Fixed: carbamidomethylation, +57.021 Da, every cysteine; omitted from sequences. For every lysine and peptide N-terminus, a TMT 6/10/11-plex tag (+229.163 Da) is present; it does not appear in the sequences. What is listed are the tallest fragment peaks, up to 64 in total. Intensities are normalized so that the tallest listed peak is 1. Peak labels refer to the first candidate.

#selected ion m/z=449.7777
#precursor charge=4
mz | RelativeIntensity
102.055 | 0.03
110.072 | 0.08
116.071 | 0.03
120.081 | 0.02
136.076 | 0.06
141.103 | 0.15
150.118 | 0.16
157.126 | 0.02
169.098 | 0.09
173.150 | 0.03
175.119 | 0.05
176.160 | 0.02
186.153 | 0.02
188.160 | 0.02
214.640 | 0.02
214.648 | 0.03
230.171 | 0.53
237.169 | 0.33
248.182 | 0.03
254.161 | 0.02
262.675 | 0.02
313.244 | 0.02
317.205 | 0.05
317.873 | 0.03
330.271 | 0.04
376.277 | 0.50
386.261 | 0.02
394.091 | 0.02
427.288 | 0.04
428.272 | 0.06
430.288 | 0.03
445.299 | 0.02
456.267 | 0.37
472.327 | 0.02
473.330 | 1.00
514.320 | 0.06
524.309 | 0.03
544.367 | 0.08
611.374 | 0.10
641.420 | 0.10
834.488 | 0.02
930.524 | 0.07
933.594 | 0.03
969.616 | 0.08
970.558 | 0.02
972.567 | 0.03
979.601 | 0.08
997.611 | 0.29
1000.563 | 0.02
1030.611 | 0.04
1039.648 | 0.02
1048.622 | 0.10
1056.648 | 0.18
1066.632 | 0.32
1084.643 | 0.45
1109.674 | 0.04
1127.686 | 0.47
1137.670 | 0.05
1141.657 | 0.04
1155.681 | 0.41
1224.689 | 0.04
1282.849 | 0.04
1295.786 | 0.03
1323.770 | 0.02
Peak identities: 376.277 = y1 | 473.330 = y2 | 237.169 = y2^2 | 544.367 = y3 | 641.420 = y4 | 456.267 = b2 | 997.611 = b5 | 1084.643 = b6 | 1155.681 = b7 | 1323.770 = b9 | 979.601 = b5-H2O | 1066.632 = b6-H2O | 1137.670 = b7-H2O | 428.272 = a2 | 969.616 = a5 | 1056.648 = a6 | 1127.686 = a7 | 141.103 = AP-CO internal | 169.098 = AP internal | 427.288 = SK-H2O internal | 445.299 = SK internal | 102.055 = Imm-E | 230.171 = whole tag
Potential peptides:
* PEPSKSAPAPK, confident
Mods: only the fixed ones; Mass error: +0.3 ppm; Bond coverage: 7 of 10

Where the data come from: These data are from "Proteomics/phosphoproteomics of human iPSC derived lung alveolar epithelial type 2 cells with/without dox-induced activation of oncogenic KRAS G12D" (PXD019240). Sample from Homo sapiens. Sample details: strain: iPSC line with NKX2-1 GFP and SFTPC tdTomato reporters; material: iPSC-derived alveolar epithelial type 2 cells; genotype: doxycycline-inducible KRAS G12D in AAVS1; extract: whole proteome; tmt mix: doxycycline vs vehicle. The proteins underwent trypsin digestion. Instrument: Q Exactive HF-X. Fragment m/z values are singly charged equivalents where a charge could be assigned, and as recorded otherwise.